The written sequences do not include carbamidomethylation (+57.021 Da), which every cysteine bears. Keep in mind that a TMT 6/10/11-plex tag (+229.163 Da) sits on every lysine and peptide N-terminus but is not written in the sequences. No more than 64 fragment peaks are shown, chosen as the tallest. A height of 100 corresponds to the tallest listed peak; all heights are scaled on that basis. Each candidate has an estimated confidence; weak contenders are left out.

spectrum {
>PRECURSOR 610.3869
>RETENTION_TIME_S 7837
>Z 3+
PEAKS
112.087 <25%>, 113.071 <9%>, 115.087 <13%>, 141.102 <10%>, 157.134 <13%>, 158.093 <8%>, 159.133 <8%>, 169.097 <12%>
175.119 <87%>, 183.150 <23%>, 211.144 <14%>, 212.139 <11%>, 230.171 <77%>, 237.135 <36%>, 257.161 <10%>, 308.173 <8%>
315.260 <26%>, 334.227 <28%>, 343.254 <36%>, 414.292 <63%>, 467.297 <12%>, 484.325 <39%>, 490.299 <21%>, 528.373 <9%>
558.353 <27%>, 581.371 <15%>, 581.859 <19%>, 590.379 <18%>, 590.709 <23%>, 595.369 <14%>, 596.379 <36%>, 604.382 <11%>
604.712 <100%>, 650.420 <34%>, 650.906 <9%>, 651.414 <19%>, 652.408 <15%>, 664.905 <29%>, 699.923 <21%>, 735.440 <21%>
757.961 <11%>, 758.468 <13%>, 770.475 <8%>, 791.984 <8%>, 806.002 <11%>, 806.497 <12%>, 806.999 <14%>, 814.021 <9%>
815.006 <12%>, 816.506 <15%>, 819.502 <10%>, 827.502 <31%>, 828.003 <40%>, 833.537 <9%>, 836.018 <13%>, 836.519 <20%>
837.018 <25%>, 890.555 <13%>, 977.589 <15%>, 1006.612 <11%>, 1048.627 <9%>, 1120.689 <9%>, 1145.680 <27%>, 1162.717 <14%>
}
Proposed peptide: IAPRPASGPIRPIVR - 99%
Modifications: only the fixed ones
Molecular formula: C80[13C]4H146N25[15N]O19
Calculated monoisotopic mass: 1828.1362 Da
Cleavages seen: 7 of 14
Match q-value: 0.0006
Labelled peaks: 604.712 precursor-NH3+++, 175.119 y1+, 230.171 intact tag, 414.292 b2+, 484.325 y4+, 343.254 b1+, 650.420 b4-NH3+, 664.905 b11-NH3++, 334.227 b4++, 1145.680 y11-NH3+, 315.260 a1+, 112.087 imm. R-NH3, 183.150 PI-CO internal, 490.299 b8++, 699.923 y13-NH3++, 735.440 y14-NH3++, 581.859 y11++, 977.589 y9-NH3+, 595.369 b10++, 211.144 PI internal, 1162.717 y11+, 890.555 y8-NH3+, 169.097 AP internal, 467.297 y4-NH3+, 604.382 precursor-H2O+++, 141.102 AP-CO internal, 257.161 y2-NH3+, 819.502 b14-NH3++, 1048.627 y10-NH3+, 833.537 y7-NH3+, 650.906 y12-H2O++, 158.093 y1-NH3+

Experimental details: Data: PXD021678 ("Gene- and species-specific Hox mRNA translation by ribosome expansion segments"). Species of origin: Mus musculus. Conditions of this sample: strain: C3H/10T1/2; material: cell lysate; extract: 4xS1m aptamer RNA pulldown, RNase A eluate. Cleavage enzyme: trypsin. Recorded with HCD fragmentation (instrument: LTQ Orbitrap Elite).